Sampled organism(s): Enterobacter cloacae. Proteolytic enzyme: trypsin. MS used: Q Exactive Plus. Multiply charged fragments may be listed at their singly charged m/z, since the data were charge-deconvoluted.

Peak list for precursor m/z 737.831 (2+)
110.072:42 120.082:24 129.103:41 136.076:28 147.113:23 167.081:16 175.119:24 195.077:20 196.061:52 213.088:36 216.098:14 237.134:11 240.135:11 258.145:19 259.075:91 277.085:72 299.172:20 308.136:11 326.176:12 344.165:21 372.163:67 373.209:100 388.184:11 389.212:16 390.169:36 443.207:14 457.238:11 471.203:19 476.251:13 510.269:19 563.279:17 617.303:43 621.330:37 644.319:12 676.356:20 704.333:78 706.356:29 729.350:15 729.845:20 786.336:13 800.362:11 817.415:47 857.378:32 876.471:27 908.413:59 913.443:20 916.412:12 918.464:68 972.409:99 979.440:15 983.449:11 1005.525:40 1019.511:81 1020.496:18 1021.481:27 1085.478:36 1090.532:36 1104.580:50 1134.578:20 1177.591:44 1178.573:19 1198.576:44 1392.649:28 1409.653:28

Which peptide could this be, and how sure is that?
1. EM(ox)LLDAM(ox)EHPEK (99%)

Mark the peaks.
y1: 147.11
y3: 373.21
y4: 510.27
y6: 786.34
y7: 857.38
y8: 972.41
y9: 1085.48
y10: 1198.58
b2: 277.09
b3: 390.17
y1-18: 129.10
y2-18: 258.15
y8-64: 908.41
y10-64: 1134.58
b2-64: 213.09
b2-18: 259.08
b3-18: 372.16
imm H: 110.07